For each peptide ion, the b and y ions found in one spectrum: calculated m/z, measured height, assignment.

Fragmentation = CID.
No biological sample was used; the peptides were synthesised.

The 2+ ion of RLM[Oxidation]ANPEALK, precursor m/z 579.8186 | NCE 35
260.197 26 y2
270.192 3 b2
279.168 1 y5^2
301.658 3 b5^2
331.234 44 y3
336.190 1 y6^2
350.184 10 b6^2
414.705 28 b7^2
417.228 4 b3
445.226 2 y8^2
450.224 31 b8^2
460.277 5 y4
488.265 6 b4
501.768 4 y9^2
506.766 7 b9^2
557.329 65 y5
602.308 53 b5
671.372 5 y6
699.361 3 b6
742.409 2 y7
828.403 68 b7
889.445 3 y8
899.440 100 b8
1002.529 4 y9
1012.524 94 b9

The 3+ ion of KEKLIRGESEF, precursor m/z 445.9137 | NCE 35
166.086 12 y1
258.145 1 b2
295.129 1 y2
306.708 1 b5^2
362.667 1 y6^2
382.161 2 y3
386.240 1 b3
413.269 1 b7^2
419.209 1 y7^2
475.751 1 y8^2
477.790 2 b8^2
499.324 1 b4
511.203 1 y4
521.306 2 b9^2
539.798 1 y9^2
585.828 100 b10^2
604.320 2 y10^2
612.408 1 b5
724.326 1 y6
768.509 1 b6
837.410 1 y7
1041.605 1 b9

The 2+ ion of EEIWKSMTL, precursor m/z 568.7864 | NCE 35
233.150 43 y2
259.092 18 b2
290.162 1 y5^2
364.190 5 y3
372.177 11 b3
383.202 5 y6^2
387.195 2 b6^2
439.744 53 y7^2
451.222 19 y4
452.715 8 b7^2
503.239 96 b8^2
558.256 8 b4
579.317 100 y5
686.351 3 b5
765.396 91 y6
773.383 1 b6
878.480 34 y7
904.423 10 b7
1005.471 14 b8
1007.523 2 y8

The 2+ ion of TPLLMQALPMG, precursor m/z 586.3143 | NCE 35
199.108 21 b2
207.080 1 y2
304.133 1 y3
312.192 19 b3
417.217 5 y4
425.276 2 b4
488.254 1 y5
556.316 33 b5
616.312 25 y6
684.375 2 b6
747.353 1 y7
755.412 8 b7
860.437 49 y8
868.496 1 b8
965.549 2 b9
973.521 100 y9
1096.589 1 b10